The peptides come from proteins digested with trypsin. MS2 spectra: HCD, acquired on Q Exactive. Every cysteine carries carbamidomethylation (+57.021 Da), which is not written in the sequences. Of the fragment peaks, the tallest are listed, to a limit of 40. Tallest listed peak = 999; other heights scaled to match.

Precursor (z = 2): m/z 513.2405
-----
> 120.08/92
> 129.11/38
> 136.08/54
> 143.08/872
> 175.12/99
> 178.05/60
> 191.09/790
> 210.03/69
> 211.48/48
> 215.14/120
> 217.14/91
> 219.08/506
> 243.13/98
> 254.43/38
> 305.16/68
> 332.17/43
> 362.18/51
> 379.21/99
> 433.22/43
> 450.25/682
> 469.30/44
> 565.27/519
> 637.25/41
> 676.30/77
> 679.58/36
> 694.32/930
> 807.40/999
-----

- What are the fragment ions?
  175.12	y1
379.21	y3
450.25	y4
565.27	y5
694.32	y6
807.40	y7
219.08	b2
332.17	b3
305.16	y2-NH3
362.18	y3-NH3
433.22	y4-NH3
676.30	y6-H2O
191.09	a2
215.14	internal IE-CO
243.13	internal IE
120.08	imm. F
129.11	imm. R

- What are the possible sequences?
  SMIEDAGFR
How sure: 0.95
Competing matches: AM[Oxidation]IEDAGFR, probability 0.05
The fragments do not clearly separate these candidates.

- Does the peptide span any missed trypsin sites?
  Zero missed sites.

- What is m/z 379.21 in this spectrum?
  Ion y3 is the peak at m/z 379.21: the last 3 residues (GFR), charge 1+.